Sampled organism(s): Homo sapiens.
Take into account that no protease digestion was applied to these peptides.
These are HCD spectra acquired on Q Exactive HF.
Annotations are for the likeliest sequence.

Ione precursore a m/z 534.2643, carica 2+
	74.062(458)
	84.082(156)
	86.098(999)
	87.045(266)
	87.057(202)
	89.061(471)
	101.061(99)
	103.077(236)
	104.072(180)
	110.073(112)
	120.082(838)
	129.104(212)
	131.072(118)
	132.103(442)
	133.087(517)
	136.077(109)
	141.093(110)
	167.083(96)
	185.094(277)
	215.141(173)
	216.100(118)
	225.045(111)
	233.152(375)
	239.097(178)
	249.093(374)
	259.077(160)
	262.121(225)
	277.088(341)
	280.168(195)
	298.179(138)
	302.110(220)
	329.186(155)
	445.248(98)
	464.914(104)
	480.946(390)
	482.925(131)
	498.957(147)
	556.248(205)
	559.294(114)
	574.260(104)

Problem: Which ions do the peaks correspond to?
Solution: 86.098 imm(L/I) | 120.082 imm(F) | 74.062 imm(T) | 132.103 y1 | 233.152 y2 | 249.093 a2 | 277.088 b2 | 185.094 int(PS) | 262.121 int(FN) | 556.248 b5-H2O | 87.057 imm(N) | 280.168 int(PSI-H2O) | 215.141 y2-H2O | 259.077 b2-H2O | 329.186 y3-H2O | 298.179 int(PSI) | 216.100 int(NT) | 559.294 int(PSIFN) | 574.260 b5 | 445.248 int(PSIF) | 167.083 int(PS-H2O)

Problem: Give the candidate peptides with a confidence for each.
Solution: {"M(+15.99)EPSIFNTL": "99%"}

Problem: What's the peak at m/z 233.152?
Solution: The peak at m/z 233.152 is the ion y2, which here means the last 2 residues (TL), charge 1+.

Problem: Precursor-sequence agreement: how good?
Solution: theoretical_mz=534.2575; error=+12.7 ppm.

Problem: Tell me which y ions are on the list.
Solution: y1 and y2.